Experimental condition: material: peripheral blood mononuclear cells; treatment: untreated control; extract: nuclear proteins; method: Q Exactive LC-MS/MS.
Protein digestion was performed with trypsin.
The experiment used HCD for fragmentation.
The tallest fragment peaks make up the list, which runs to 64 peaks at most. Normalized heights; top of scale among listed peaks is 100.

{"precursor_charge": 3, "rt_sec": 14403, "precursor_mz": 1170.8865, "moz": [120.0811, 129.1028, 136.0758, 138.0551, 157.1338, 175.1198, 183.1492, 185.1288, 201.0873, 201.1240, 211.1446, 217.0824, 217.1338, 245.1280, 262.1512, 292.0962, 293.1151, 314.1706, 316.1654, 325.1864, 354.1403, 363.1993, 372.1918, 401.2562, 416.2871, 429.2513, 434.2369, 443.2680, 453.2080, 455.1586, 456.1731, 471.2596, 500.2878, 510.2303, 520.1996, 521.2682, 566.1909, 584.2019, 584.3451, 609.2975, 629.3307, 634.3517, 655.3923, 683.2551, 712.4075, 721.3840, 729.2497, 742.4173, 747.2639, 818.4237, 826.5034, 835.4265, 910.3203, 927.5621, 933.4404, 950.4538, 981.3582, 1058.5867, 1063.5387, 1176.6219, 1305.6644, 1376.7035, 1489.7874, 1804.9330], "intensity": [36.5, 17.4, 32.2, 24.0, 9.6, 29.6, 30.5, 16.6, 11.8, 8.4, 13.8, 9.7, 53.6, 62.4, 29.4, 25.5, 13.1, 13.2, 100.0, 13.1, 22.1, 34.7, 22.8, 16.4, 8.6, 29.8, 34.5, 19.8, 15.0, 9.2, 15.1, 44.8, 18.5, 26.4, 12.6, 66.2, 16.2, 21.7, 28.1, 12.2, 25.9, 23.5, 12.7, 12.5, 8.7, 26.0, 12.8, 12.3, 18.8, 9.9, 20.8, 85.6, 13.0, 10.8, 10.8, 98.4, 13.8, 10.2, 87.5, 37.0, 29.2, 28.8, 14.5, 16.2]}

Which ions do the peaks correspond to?
120.0811 → immonium F
136.0758 → immonium Y
157.1338 → internal-AL-CO
175.1198 → y1
183.1492 → internal-PL-CO
185.1288 → internal-AL
201.0873 → internal-AE
201.1240 → internal-SL
211.1446 → internal-PL
217.0824 → internal-SE
217.1338 → internal-PF-CO
245.1280 → internal-PF
262.1512 → y2
292.0962 → b3
293.1151 → internal-YE
314.1706 → internal-LAE
316.1654 → internal-PFA
325.1864 → internal-NPL
363.1993 → y3
429.2513 → internal-LPFA
434.2369 → y4
455.1586 → b4
456.1731 → internal-YEY
500.2878 → internal-PFALA
521.2682 → y5
566.1909 → b5-H2O
584.2019 → b5
629.3307 → internal-PFALAE
634.3517 → y6
721.3840 → y7
729.2497 → b6-H2O
747.2639 → b6
835.4265 → y8
910.3203 → b7
950.4538 → y9
981.3582 → b8
1063.5387 → y10
1176.6219 → y11
1305.6644 → y12
1376.7035 → y13
1489.7874 → y14
1804.9330 → y17

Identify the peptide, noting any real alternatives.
{"SGM(ox)YEYYASEGQNPLPFALAELIDNSLSATSR": "99%"}